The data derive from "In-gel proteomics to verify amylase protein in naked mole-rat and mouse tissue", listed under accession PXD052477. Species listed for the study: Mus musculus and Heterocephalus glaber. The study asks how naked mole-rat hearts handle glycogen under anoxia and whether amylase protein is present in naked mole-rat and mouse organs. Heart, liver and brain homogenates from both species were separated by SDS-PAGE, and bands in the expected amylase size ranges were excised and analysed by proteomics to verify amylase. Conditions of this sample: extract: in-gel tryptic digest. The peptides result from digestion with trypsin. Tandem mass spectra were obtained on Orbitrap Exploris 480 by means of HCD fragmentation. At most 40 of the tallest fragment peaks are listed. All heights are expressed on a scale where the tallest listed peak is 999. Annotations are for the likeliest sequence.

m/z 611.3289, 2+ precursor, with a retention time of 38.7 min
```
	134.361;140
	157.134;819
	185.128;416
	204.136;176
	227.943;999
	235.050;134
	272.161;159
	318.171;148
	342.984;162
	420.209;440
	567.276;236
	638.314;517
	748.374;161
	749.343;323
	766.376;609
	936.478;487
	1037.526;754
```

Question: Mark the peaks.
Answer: 204.136 (y2); 420.209 (y4); 567.276 (y5); 638.314 (y6); 766.376 (y7); 936.478 (y9); 1037.526 (y10); 185.128 (b2); 749.343 (y7-17); 157.134 (a2); 272.161 (ITG internal)

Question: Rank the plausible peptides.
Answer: AITGIQAFSEGK - high, 99%

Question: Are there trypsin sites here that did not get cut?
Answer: None.